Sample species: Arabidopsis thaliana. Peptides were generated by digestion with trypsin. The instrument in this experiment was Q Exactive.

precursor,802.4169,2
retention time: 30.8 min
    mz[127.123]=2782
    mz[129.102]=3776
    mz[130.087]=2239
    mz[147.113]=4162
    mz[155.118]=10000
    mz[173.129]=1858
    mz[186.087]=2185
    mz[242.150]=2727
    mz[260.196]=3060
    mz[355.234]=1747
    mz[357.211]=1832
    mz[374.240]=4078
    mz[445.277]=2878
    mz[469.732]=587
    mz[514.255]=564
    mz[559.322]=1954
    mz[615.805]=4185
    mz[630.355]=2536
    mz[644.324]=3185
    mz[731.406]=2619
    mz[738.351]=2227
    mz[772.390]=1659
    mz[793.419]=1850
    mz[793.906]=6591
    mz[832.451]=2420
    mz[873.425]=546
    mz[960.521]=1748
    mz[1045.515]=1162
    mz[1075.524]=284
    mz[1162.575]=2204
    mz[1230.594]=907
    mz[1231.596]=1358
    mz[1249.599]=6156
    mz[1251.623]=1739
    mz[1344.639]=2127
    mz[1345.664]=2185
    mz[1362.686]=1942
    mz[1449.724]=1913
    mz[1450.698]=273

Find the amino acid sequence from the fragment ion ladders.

In neutral form, the 2+ precursor at m/z 802.4169 has a mass of 1602.819 Da.

y ions read from the C-terminal end; the starting point is water plus a proton (19.018):
y1 147.113: +128.095 = K
y2 260.196: +113.083 = L/I
y3 374.240: +114.044 = N
y4 445.277: +71.037 = A
y5 559.322: +114.045 = N
y6 630.355: +71.033 = A
y7 731.406: +101.051 = T
y8 832.451: +101.045 = T
y9 960.521: +128.070 = Q
y11 1162.575: +202.054 = a mass that would fit D + S
y12 1249.599: +87.024 = S
y13 1362.686: +113.087 = L/I
y14 1449.724: +87.038 = S
Interval from the last y ion to the full peptide (MH+): 154.10 = K with the terminal +26.02

In the b series, reading runs from the N-terminus and begins at a proton (1.007):
b1 155.118: +154.111 = K with the terminal +26.02
b2 242.150: +87.032 = S
b3 355.234: +113.084 = L/I
b(n) 644.324: +289.090 = a mass that would fit C(+57.02) + E
b(n) 772.390: +128.066 = Q
b(n) 873.425: +101.035 = T
b(n) 1045.515: +172.090 = a mass that would fit A + T
b(n) 1230.594: +185.079 = a mass that would fit A + N, or G + Q
b(n) 1344.639: +114.045 = N
From the end of the b ladder to the whole peptide (MH+, less water): 241.18 = a mass that would fit K + L/I

From these steps alone: [Delta:H(2)C(2)]-KSLS(202.054 Da)QTTANANLK. Mass does not tell L from I, so L stands for either.

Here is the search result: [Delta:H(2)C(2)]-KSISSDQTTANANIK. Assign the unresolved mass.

The gap of 202.054 is SD, calculated 202.059.
Calculated mass 1602.821 Da; observed 1602.819 Da.

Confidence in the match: 90%
Peak identities:
| m/z | ion |
|---|---|
| 127.123 | a1 |
| 129.102 | y1-H2O |
| 130.087 | y1-NH3 |
| 147.113 | y1 |
| 155.118 | b1 |
| 186.087 | internal AN |
| 242.150 | b2 |
| 260.196 | y2 |
| 355.234 | b3 |
| 357.211 | y3-NH3 |
| 374.240 | y3 |
| 445.277 | y4 |
| 514.255 | b10-H2O++ |
| 559.322 | y5 |
| 615.805 | b12++ |
| 630.355 | y6 |
| 644.324 | b6 |
| 731.406 | y7 |
| 772.390 | b7 |
| 793.419 | p-H2O++ |
| 793.906 | p-NH3++ |
| 832.451 | y8 |
| 873.425 | b8 |
| 960.521 | y9 |
| 1045.515 | b10 |
| 1162.575 | y11 |
| 1230.594 | b12 |
| 1231.596 | y12-H2O |
| 1249.599 | y12 |
| 1344.639 | b13 |
| 1345.664 | y13-NH3 |
| 1362.686 | y13 |
| 1449.724 | y14 |